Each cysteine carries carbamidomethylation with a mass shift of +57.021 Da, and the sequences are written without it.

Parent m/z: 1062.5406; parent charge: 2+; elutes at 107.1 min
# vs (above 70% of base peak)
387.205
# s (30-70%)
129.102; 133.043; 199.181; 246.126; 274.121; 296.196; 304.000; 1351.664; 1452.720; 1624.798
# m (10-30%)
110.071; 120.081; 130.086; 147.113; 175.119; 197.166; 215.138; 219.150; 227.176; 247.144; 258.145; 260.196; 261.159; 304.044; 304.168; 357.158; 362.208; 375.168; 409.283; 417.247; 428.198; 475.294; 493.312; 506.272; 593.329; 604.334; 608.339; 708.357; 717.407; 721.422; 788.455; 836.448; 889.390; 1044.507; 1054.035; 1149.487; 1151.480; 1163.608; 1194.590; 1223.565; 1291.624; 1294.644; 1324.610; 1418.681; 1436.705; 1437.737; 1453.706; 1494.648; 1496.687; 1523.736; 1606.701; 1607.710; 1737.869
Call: LICITATGMNNVDLDFAKK, probability 90%
Modified residues: only the fixed ones
Molecular formula: C92H154N24O29S2
Monoisotopic mass: 2123.0755 Da
Explained intensity: 51%
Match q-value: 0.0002
Precursor neutral mass: 2123.067 Da
Order taken from the database: N10-V12, F16-K18
Fragment annotation:
- Imm-F, 120.081
- y1-H2O+, 129.102
- y1-NH3+, 130.086
- Imm-C(cam), 133.043
- y1+, 147.113
- a2+, 199.181
- b2+, 227.176
- int(CIT-H2O), 357.158
- int(CIT), 375.168
- b3+, 387.205
- y4+, 493.312
- y5+, 608.339
- y6+, 721.422
- y7+, 836.448
- precursor-NH3++, 1054.035
- y10+, 1163.608
- y11+, 1294.644
- y12+, 1351.664
- y13+, 1452.720
- y14+, 1523.736
- y15+, 1624.798
- y16+, 1737.869

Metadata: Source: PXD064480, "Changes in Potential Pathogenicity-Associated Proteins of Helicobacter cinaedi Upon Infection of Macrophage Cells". The origin of the sample is Helicobacter cinaedi CCUG 18818 = ATCC BAA-847. Sample conditions: strain: ATCC BAA-847. Protein cleavage by trypsin. Acquired on Q Exactive HF.